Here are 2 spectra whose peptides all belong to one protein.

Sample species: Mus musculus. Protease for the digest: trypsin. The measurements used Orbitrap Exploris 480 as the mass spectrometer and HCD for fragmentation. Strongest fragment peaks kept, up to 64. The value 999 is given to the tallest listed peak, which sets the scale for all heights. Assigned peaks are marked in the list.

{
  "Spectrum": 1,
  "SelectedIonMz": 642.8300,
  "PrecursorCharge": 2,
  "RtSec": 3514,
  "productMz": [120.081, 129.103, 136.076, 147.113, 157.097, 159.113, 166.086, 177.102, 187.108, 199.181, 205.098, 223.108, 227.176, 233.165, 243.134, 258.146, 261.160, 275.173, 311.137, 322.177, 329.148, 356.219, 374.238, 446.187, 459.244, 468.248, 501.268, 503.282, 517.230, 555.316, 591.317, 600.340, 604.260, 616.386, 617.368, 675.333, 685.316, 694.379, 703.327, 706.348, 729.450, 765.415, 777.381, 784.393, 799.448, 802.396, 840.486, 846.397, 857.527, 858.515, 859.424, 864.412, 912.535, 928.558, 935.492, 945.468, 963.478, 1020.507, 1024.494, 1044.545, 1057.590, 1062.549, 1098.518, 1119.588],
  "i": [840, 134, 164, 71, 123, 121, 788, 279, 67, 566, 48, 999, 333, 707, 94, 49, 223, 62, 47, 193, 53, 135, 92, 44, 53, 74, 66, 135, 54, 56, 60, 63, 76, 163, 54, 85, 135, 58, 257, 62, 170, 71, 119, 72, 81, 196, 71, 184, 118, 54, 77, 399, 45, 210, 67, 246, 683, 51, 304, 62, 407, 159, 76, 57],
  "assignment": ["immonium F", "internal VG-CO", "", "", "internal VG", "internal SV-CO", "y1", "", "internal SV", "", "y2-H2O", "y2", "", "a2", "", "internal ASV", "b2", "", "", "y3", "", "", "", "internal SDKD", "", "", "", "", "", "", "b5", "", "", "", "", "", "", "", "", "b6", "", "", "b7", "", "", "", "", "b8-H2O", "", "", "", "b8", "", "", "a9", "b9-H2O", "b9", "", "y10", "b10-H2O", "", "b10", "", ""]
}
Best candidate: FISDKDASVVGF (almost certain, 99%)

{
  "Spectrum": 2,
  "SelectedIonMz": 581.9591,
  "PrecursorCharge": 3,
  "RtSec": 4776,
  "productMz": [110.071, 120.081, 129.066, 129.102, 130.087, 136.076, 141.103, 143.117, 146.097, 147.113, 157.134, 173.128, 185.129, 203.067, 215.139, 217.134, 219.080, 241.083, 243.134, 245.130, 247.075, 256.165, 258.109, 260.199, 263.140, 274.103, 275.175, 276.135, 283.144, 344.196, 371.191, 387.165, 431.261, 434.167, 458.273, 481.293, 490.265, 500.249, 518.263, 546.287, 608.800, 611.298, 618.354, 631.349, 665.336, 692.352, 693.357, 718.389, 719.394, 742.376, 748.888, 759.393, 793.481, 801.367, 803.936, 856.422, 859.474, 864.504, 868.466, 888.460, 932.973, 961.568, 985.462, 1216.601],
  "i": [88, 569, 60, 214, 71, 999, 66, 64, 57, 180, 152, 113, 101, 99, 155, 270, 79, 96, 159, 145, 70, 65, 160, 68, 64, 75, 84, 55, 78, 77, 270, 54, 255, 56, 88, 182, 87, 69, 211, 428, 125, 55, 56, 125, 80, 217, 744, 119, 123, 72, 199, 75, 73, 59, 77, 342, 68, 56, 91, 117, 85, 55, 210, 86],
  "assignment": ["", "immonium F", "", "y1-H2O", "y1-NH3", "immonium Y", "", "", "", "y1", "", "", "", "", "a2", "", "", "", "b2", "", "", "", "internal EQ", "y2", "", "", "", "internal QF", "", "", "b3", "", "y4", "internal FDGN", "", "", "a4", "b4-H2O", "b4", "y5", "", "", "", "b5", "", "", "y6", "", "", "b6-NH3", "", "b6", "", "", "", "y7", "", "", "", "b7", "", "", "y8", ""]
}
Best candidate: LEQFLQEYFDGNLK (almost certain, 99%)

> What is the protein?
Protein disulfide-isomerase A3 (Pdia3, P27773).

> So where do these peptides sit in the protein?
FISDKDASVVGF (148-159), LEQFLQEYFDGNLK (349-362).

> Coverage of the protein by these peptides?
26 of its 505 residues (5%).